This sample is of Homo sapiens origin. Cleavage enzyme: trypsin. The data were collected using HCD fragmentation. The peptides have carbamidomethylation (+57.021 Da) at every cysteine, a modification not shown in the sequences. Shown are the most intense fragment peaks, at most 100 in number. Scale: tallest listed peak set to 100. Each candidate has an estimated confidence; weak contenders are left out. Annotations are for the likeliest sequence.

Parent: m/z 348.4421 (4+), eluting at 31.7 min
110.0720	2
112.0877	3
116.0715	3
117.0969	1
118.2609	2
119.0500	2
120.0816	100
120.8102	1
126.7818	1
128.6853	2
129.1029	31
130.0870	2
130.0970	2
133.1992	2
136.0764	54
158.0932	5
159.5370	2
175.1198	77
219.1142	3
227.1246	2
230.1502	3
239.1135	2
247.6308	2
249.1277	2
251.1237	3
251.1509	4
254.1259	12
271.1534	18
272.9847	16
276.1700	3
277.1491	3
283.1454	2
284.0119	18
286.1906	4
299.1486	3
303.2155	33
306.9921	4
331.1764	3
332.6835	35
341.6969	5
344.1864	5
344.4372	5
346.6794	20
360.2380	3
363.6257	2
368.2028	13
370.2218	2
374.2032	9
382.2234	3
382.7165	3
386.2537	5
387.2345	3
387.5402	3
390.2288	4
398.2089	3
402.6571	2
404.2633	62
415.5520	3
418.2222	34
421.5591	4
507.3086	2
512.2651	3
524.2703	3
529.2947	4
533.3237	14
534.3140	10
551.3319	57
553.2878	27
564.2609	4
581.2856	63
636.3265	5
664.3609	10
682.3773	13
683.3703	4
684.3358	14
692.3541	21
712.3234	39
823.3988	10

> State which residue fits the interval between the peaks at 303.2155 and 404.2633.
Observed difference: 101.0478. Matching residue: threonine (T). Residue mass: 101.0477.

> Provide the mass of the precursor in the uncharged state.
1389.739 Da, from (m/z − 1.00728) × 4.

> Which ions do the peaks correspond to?
120.08 [immonium F]; 175.12 [y1]; 581.29 [int(NRFY)]; 404.26 [y3]; 551.33 [y4]; 136.08 [immonium Y]; 332.68 [y5-H2O++]; 418.22 [int(NRF)]; 303.22 [y2]; 692.35 [b5-NH3]; 346.68 [b5-NH3++]; 271.15 [int(NR)]; 533.32 [y4-H2O]; 682.38 [y5]; 823.40 [b6-NH3]; 664.36 [y5-H2O]; 386.25 [y3-H2O]; 158.09 [y1-NH3]; 344.44 [p-NH3++++ iso1]; 344.19 [p-NH3++++]; 529.29 [b4-NH3]; 286.19 [y2-NH3]; 421.56 [y9+++]; 276.17 [y4++]; 230.15 [int(TK)]; 112.09 [immonium R-NH3]; 382.22 [b3-NH3]; 387.23 [y3-NH3]

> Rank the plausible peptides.
KNRFYMFTKR
Conf.: near certain, 99%

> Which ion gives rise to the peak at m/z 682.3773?
m/z 682.3773 is identified as y5, representing the last 5 residues (MFTKR), charge 1+.

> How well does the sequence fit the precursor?
By calculation the m/z is 348.4408, which means an error of +3.8 ppm.

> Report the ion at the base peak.
m/z 120.0816 is due to immonium F, that is, the immonium ion of phenylalanine.

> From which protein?
Peptidylprolyl isomerase domain and WD repeat-containing protein 1 (PPWD1, Q96BP3), residues 445 to 454.